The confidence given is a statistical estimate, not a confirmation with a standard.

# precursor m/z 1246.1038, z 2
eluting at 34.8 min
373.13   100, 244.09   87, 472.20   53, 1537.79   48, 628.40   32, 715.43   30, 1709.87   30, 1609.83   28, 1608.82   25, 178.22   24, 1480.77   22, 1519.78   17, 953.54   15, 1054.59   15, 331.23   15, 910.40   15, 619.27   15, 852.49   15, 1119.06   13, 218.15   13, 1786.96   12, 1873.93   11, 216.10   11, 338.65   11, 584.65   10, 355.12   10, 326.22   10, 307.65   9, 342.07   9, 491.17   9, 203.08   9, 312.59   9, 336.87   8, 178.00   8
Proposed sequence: NEEVFYTAGPNTNTTHSPSILAK
Certainty: 0.99
PTMs: none | Molecular formula: C109H167N29O38 | Theoretical neutral mass: 2490.2027 Da | Precursor error: -3.9 ppm | Explained intensity: 78% | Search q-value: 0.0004 | From protein: Porin (Fjoh_1779, A5FJ03) | Protein's organism: Flavobacterium johnsoniae | Measured neutral mass: 2490.193 Da | Residues the ladder does not order: N1-E2, P10-N13, P18-I20, A22-K23
Peaks accounted for: 218.15: y2+, 331.23: y3+, 628.40: y6+, 715.43: y7+, 852.49: y8+, 953.54: y9+, 1054.59: y10+, 1480.77: y14+, 1537.79: y15+, 1608.82: y16+, 1709.87: y17+, 244.09: b2+, 373.13: b3+, 472.20: b4+, 619.27: b5+, 1519.78: y15-H2O+, 355.12: b3-H2O+, 216.10: a2+, 1609.83: y16+ isotope

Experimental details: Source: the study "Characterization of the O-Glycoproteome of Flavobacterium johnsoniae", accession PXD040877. The sample was taken from Flavobacterium johnsoniae UW101. Sample conditions: strain: UW101; extract: SDS-PAGE gel bands, trypsin digest. Digestion enzyme: trypsin. Source instrument: Orbitrap Fusion Lumos.